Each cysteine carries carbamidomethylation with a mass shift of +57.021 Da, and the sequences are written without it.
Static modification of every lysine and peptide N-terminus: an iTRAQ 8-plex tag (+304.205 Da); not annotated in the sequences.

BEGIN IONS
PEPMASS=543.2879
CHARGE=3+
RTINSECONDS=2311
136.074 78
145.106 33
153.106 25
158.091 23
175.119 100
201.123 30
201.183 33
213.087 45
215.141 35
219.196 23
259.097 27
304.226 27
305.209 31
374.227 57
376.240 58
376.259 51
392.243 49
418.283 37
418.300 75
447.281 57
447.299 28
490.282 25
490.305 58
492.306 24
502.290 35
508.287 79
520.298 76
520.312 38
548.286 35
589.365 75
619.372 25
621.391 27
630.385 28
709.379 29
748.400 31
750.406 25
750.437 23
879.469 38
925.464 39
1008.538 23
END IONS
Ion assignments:
- y1, 175.119
- y4, 548.286
- y6, 748.400
- b1, 418.300
- y1-NH3, 158.091
- immonium Y, 136.074
Possible identities: {"LPDYSSIEIMR": "90%", "SQVEEELFSVR as its M+1 isotope": "5%"}
Different peptides fit this precursor.
Mods: only the fixed ones | Molecular formula: C65[13C]7H118N17[15N]O22S | Explained intensity: 21% | Source protein: E3 ubiquitin-protein ligase (TRIP12, A0ABI8AB82) | Residues: 2041-2051 | Taxon: Felis catus

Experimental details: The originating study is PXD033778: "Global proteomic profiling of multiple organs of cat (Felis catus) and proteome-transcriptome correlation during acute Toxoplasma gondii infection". Organism: Felis catus. Digested with trypsin. Instrument: TripleTOF 5600.